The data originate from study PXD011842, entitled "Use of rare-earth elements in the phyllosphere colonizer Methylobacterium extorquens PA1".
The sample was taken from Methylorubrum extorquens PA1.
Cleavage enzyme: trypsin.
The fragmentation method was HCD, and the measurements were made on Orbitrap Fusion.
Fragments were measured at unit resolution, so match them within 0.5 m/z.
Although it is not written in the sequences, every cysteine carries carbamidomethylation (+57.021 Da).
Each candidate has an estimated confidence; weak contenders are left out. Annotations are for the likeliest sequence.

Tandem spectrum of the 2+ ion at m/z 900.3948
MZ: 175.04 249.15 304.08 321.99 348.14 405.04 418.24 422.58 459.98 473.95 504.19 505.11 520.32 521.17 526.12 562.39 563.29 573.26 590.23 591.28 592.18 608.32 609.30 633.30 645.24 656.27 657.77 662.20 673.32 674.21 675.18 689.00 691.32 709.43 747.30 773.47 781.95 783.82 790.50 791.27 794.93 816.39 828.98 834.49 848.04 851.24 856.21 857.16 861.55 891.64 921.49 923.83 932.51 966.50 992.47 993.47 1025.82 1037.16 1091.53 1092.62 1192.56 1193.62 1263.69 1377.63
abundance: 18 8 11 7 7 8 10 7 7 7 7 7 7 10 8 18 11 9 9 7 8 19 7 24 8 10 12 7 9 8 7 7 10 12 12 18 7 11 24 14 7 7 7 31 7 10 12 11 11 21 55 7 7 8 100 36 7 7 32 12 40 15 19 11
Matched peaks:
* 418.24 = y4
* 562.39 = y6 +GS
* 633.30 = y7 +A
* 747.30 = y8 +N
* 834.49 = y9 +S
* 921.49 = y10 +S
* 992.47 = y11 +A
* 1091.53 = y12 +V
* 1192.56 = y13 +T
* 1263.69 = y14 +A
* 1377.63 = y15 +N
* 321.99 = b3 +SSM(+15.99)
* 608.32 = b6 +TNA
* 709.43 = b7 +T
* 966.50 = b10 +VAS
* 816.39 = y9-H2O
* 848.04 = y18-H2O 2+
* 405.04 = b4-H2O
* 520.32 = b5-NH3
* 590.23 = b6-H2O
* 691.32 = b7-H2O
* 790.50 = b8-H2O
* 861.55 = b9-H2O
* 175.04 = b2 or y1
* 304.08 = y2 or b3-H2O
* 891.64 = precursor-H2O 2+
* 609.30 = b6 isotope
* 993.47 = y11 isotope
* 1092.62 = y12 isotope
* 1193.62 = y13 isotope
Leading candidate: SSM(+15.99)TNATVASSNAGSGGER (prob. 99%)
Molecular formula: C67H114N24O32S
Theoretical neutral mass: 1798.7752 Da
Mass error: -0.1 ppm
Share of listed intensity explained: 67%
Cleavages seen: 12 of 18
Stretches of unproven order: S1-M3, G14-S15, G16-R19